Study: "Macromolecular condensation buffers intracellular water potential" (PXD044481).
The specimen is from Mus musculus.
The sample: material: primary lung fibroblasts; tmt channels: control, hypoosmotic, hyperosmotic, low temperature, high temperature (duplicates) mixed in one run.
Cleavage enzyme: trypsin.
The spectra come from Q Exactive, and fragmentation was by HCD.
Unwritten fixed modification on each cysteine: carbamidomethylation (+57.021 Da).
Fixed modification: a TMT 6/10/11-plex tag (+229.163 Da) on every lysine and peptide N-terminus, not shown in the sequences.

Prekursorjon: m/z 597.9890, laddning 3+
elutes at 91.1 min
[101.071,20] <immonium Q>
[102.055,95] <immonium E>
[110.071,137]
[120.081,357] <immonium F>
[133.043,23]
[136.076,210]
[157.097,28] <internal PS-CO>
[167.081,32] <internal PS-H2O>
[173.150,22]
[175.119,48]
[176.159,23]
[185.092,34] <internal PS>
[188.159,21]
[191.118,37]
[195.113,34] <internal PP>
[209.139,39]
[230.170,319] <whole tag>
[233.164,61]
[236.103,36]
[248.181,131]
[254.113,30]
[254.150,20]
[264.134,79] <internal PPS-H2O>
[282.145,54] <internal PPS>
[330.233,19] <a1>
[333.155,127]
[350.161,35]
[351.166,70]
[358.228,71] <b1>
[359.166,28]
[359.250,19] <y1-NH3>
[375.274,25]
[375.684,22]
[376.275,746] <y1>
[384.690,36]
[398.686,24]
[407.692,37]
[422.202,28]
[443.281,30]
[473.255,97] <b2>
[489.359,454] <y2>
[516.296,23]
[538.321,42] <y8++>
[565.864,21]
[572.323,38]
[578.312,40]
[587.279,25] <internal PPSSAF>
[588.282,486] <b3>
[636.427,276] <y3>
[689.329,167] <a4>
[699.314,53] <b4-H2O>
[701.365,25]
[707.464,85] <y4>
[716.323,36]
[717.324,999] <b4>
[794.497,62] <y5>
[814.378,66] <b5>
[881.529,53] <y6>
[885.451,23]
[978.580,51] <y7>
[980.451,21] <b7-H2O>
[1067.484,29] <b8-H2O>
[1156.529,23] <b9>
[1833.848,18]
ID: QDDEPPSSAFIK
Conf.: very strong
Modified residues: only the fixed ones
Chemical formula: C74[13C]8H128N16[15N]2O26
Error: -0.3 ppm
Intensity explained: 76%
Backbone bonds with an ion: 11 of 11
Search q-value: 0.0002
Species: Mus musculus
Observed mass: 1790.945 Da
Residues whose order the peaks leave open: none